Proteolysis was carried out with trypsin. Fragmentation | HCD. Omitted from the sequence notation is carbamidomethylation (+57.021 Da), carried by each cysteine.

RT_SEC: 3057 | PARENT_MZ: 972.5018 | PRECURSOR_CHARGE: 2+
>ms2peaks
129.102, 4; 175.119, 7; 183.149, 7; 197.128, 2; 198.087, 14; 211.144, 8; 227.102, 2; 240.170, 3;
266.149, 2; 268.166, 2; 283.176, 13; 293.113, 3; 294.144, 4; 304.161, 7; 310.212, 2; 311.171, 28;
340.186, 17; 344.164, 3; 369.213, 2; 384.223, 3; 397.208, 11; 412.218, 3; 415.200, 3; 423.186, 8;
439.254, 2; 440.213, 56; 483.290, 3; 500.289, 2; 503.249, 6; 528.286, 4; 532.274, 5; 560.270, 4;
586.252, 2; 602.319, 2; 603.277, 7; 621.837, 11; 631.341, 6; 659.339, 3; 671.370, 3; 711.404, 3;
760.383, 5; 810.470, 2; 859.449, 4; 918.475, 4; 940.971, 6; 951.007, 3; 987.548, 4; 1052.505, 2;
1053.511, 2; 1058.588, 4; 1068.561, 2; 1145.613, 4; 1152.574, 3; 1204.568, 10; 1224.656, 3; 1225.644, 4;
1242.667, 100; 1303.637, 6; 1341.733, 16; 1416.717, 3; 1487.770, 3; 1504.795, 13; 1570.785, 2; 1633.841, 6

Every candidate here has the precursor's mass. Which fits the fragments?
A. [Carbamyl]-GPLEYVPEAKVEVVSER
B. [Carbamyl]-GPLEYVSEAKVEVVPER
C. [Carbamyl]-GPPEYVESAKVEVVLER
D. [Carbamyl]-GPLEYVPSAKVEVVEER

Choose D, [Carbamyl]-GPLEYVPSAKVEVVEER.

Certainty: 0.90
Peaks accounted for: y1 175.12, internal PL-CO 183.15, internal VP 197.13, b2 198.09, internal PL 211.14, a3 283.18, internal EY 293.11, y2 304.16, b3 311.17, internal PLE 340.19, internal PSAK 384.22, a4 412.22, b4 440.21, internal PSAKV 483.29, internal PLEY 503.25, y4 532.27, internal PLEYV 602.32, b5 603.28, y11++ 621.84, y5 631.34, y12++ 671.37, y6 760.38, y7 859.45, y8 987.55, y9 1058.59, y10 1145.61, y11-H2O 1224.66, y11-NH3 1225.64, y11 1242.67, y12 1341.73, y13-NH3 1487.77, y13 1504.80, y14 1633.84